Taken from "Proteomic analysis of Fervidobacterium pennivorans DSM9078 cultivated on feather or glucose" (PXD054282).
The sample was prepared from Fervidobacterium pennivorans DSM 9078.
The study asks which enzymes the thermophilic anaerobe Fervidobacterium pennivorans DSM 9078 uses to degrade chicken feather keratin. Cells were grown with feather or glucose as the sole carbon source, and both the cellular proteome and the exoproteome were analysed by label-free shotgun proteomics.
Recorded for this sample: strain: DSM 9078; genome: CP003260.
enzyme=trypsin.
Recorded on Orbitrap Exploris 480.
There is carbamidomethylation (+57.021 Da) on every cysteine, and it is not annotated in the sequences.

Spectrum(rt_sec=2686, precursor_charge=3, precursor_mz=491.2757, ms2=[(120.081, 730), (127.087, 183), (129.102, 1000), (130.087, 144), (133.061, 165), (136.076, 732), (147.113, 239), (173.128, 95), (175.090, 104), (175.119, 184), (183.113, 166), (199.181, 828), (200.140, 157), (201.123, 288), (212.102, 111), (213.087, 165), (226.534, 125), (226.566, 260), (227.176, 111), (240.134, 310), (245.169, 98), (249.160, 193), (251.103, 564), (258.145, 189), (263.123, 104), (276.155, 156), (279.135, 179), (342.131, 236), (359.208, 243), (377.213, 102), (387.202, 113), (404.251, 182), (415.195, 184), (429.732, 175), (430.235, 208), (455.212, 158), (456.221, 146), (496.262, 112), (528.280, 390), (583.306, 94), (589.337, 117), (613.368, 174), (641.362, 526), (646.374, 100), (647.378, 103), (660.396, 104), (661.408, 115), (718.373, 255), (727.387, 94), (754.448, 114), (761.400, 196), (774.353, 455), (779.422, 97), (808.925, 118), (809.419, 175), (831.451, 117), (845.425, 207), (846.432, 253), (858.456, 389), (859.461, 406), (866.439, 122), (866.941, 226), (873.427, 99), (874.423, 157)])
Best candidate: REELLIEQSNLK
Confidence: confident, 99%
Chemical formula: C63H110N18O22 | Calculated monoisotopic mass: 1470.8042 Da | Mass error: +0.7 ppm | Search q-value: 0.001 | Source protein: Transcription termination factor Rho (rho, H9UBJ4) | Order not shown by the fragments: R1-E3, Q8-L11
Peak annotations:
m/z 129.102: y1-H2O
m/z 130.087: y1-NH3
m/z 147.113: y1
m/z 387.202: a3
m/z 415.195: b3
m/z 528.280: b4
m/z 589.337: y5
m/z 613.368: a5
m/z 641.362: b5
m/z 718.373: y6
m/z 754.448: b6
m/z 831.451: y7